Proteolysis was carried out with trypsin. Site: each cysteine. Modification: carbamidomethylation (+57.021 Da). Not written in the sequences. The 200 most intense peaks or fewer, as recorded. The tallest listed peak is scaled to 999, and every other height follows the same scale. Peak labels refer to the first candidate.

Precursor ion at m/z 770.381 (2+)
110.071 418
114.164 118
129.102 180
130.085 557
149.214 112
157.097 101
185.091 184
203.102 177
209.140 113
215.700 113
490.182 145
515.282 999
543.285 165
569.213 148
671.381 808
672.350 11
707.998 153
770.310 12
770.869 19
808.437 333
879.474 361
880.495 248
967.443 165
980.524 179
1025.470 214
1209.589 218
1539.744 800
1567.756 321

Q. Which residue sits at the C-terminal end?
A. Lysine, i.e. K.

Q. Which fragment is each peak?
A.
515.282 y5
671.381 y6
808.437 y7
879.474 y8
980.524 y9
1209.589 y11
203.102 b2
1025.470 b9
129.102 y1-H2O
130.085 y1-NH3
185.091 b2-H2O
1539.744 precursor
110.071 immonium H

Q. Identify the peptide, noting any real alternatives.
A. TTQDNTAHRPPSSK, probability 0.99

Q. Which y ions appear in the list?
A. y5, y6, y7, y8, y9 and y11.

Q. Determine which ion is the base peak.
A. That's y5 at m/z 515.282, in other words the last 5 residues (PPSSK), charge 1+.

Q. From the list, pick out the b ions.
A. b2 and b9.